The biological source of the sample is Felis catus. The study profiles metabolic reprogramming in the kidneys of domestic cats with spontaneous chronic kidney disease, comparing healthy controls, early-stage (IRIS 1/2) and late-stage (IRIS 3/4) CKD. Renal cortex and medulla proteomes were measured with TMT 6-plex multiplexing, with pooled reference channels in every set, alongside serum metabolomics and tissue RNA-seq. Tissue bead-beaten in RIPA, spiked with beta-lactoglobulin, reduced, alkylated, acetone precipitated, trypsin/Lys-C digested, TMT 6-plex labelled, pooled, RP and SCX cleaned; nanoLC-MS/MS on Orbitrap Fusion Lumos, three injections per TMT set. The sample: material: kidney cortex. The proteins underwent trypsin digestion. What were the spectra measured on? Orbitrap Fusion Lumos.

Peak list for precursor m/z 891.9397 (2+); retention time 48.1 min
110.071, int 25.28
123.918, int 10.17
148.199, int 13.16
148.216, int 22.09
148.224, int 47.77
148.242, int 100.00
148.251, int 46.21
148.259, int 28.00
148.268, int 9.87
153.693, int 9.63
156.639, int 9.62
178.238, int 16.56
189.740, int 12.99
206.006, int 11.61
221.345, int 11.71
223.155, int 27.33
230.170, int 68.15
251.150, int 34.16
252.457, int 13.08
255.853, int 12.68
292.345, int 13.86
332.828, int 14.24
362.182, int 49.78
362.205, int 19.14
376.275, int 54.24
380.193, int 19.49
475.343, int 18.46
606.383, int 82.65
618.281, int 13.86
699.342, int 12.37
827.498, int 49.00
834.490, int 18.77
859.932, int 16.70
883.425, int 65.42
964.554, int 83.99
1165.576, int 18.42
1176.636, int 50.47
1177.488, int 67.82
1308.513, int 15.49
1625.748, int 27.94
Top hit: (tmt)-C(cam)NNGNC(cam)IDMVK(tmt), near certain
PTMs: a TMT 6/10/11-plex tag on the N-terminus, carbamidomethylation on C1, carbamidomethylation on C6 and a TMT 6/10/11-plex tag on K11 | Elemental formula: C66[13C]8H125N19[15N]2O23S3 | Share of listed intensity explained: 36% | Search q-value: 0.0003 | From protein: EGF-like domain-containing protein (LRP2, A0ABI8A380) | Protein positions: 3082-3092 | Organism: Felis catus | Measured neutral mass: 1781.865 Da | Order not shown by the fragments: C1-N3, G4-C6, I7-D8
Identified fragments: 376.275 (y1), 475.343 (y2), 606.383 (y3), 834.490 (y5), 1165.576 (y8), 618.281 (b3), 1177.488 (b8), 1308.513 (b9), 362.205 (a1), 883.425 (prec-NH3^2+), 230.170 (tag ion)